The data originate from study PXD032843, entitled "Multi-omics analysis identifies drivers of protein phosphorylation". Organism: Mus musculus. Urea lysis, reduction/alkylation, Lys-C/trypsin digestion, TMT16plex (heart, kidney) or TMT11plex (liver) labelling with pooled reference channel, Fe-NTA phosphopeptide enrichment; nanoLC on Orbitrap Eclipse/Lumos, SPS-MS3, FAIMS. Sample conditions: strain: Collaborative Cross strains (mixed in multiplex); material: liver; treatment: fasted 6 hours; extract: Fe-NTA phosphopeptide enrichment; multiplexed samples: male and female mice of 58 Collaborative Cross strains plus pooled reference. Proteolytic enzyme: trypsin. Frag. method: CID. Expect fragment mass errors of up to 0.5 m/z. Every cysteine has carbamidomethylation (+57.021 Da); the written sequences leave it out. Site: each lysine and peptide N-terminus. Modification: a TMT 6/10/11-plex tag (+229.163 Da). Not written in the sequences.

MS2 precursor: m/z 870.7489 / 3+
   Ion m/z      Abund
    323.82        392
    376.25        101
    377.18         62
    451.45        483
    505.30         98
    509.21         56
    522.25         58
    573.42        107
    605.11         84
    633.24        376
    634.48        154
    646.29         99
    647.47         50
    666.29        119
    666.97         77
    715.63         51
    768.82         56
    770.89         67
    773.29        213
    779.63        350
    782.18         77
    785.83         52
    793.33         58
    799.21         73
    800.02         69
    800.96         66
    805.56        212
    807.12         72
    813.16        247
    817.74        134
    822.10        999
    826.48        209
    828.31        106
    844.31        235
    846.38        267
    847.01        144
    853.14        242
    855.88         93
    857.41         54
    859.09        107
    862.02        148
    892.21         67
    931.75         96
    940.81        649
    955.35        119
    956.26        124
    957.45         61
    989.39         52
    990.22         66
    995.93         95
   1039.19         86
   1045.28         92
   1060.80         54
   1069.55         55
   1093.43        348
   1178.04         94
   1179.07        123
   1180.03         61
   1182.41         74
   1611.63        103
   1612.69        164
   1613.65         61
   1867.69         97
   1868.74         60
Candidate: FQQPPQPEGEEDAS[Phospho]DGGRK
Est. probability: 99%
Alternatives: none in contention
Calculated monoisotopic mass: 2609.2165 Da
Error: +3.2 ppm
Matched intensity: 35%
From protein: RNA cytosine C(5)-methyltransferase NSUN2 (Nsun2, Q1HFZ0)
Species: Mus musculus
Measured neutral mass: 2609.225 Da
Residues whose order the peaks leave open: F1-Q2, P5-Q6, P7-E8, G9-D12, A13-D15, G16-R18
Fragment matches:
y4²⁺: 323.82
y1: 376.25
y7-H3PO4²⁺: 451.45
b2: 505.30
y9-H3PO4²⁺: 573.42
b3: 633.24
y4: 646.29
y4 isotope: 647.47
y11-H3PO4²⁺: 666.29
y11²⁺: 715.63
y12-H2O²⁺: 770.89
y12²⁺ or y13-H3PO4²⁺: 779.63
y13²⁺: 828.31
y15²⁺: 940.81
b6: 955.35
y16²⁺: 989.39
b12: 1611.63